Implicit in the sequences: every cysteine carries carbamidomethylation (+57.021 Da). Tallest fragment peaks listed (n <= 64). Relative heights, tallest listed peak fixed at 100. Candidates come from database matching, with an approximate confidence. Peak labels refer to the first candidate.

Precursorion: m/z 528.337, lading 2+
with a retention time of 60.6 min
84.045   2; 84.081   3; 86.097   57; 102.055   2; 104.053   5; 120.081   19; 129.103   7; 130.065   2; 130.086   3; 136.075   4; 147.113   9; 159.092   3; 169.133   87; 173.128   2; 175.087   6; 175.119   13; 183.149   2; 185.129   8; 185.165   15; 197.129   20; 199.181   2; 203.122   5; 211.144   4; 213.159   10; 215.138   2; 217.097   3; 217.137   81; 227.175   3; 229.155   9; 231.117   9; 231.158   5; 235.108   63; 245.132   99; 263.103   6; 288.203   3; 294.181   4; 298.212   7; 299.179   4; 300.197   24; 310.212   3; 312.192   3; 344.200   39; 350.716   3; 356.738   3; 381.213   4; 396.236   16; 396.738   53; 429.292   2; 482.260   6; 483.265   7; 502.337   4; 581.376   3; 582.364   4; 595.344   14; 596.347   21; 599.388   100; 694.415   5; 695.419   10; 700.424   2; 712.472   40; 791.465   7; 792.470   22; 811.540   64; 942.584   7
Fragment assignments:
- y1, 175.12
- y2, 288.20
- y4, 502.34
- y5, 599.39
- y5^2, 300.20
- y6, 712.47
- y6^2, 356.74
- y7, 811.54
- y8, 942.58
- b2, 245.13
- b3, 344.20
- y5-H2O, 581.38
- y5-NH3, 582.36
- a2, 217.14
- internal LP-CO, 183.15
- internal VL-CO, 185.17
- internal TI-H2O, 197.13
- internal II-CO, 199.18
- internal MV-CO, 203.12
- internal LP, 211.14
- internal VL, 213.16
- internal TI, 215.14
- internal II, 227.18
- internal MV, 231.12
- internal VLP, 310.21
- internal LPT, 312.19
- immonium L/I, 86.10
- immonium M, 104.05
Best match: LMVLPTIIR (prob. 99%)
PTMs: none; Chemical formula: C49H90N12O11S; Calculated mass: 1054.6573 Da; Intensity explained: 59%; Backbone bonds with an ion: 7 of 8; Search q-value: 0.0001; Protein match: Thioredoxin domain-containing protein 17 (PSYICH_LOCUS2497, A0A9P0CIR8); Residues: 96-104; Species: Psylliodes chrysocephalus; Precursor neutral mass: 1054.659 Da
Probable co-eluting peptide: DFPVITSFK (2+, m/z 527.28): y1 147.11, b2 263.10, y2 294.18, y3 381.21, y4 482.26, y5 595.34, y6 694.42, y7 791.47

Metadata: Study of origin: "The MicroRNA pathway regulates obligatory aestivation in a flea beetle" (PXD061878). Source species: Psylliodes chrysocephalus. Conditions of this sample: material: whole body, adult females (pool of 4). The sample was digested using trypsin. The measurements used Q Exactive as the mass spectrometer and HCD for fragmentation.